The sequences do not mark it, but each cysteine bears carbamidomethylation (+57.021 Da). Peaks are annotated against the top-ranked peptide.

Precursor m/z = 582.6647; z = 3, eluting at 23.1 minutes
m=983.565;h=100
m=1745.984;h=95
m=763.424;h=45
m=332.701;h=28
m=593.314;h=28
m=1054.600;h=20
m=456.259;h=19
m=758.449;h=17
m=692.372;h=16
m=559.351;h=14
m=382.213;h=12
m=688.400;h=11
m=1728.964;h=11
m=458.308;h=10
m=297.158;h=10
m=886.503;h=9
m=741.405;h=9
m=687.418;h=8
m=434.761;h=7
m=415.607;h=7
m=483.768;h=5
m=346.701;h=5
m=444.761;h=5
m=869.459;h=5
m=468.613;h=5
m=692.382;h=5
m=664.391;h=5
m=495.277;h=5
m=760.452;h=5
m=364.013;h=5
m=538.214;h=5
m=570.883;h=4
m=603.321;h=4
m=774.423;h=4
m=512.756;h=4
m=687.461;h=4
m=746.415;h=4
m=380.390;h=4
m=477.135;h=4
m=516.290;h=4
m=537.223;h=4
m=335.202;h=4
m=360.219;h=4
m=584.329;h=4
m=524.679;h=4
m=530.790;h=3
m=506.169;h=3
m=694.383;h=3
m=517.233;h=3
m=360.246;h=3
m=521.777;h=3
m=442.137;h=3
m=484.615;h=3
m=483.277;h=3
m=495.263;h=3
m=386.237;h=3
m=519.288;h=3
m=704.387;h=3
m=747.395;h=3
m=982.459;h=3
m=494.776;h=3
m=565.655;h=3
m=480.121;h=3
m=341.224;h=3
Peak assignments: y4 at 458.308 | y5 at 559.351 | y6 at 687.418 | y7 at 758.449 | y8 at 886.503 | y9 at 983.565 | y10 at 1054.600 | b3 at 341.224 | b4 at 456.259 | b5 at 593.314 | b5^2 at 297.158 | b6 at 692.382 | b6^2 at 346.701 | b7 at 763.424 | b7^2 at 382.213 | b9^2 at 494.776 | b13^2 at 694.383 | y6-H2O^2 at 335.202 | y8-H2O^2 at 434.761 | y9-H2O^2 at 483.277 | y9-NH3^2 at 483.768 | y10-NH3^2 at 519.288 | b10-NH3^2 at 521.777 | a6 at 664.391 | precursor at 1745.984
Sequence: RAIDHVAPQAQTVALR
Chance of being right: 99%
Not ruled out: none in contention
Mods: none; Elemental formula: C75H128N26O22; Calculated monoisotopic mass: 1744.9696 Da; Matched intensity: 68%; Bond coverage: 11 of 15; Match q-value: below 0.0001; Species: Caulobacter vibrioides; Order not fixed by the main ion series: R1-I3, A14-R16

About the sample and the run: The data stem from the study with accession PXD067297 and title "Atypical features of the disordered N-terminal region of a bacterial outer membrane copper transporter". Taxon: Caulobacter vibrioides NA1000. The sample: strain: NA1000; medium: PYE. Digestion of the proteins employed trypsin. Note that the instrument was timsTOF Pro.